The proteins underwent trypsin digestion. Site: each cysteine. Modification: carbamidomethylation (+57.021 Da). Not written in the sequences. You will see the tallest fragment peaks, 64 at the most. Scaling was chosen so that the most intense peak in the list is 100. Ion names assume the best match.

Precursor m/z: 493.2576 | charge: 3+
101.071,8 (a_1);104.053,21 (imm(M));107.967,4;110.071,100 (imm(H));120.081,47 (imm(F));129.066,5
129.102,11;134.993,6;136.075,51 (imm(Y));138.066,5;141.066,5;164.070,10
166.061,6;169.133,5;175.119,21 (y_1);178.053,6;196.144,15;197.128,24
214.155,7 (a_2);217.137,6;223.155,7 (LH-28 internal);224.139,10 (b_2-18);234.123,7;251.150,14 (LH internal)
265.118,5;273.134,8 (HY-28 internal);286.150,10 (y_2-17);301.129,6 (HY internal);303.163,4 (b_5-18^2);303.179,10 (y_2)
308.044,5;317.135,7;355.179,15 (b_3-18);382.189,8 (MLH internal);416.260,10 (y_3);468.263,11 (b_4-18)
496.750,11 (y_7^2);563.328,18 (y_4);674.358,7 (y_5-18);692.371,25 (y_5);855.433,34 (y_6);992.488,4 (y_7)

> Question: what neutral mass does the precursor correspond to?
1476.751 Da = 3 × (m/z − 1.00728).

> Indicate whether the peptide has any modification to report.
None.

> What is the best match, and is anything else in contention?
QLMLHYEFLQR (very strong)

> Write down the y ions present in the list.
y1, y2, y3, y4, y5, y6 and y7.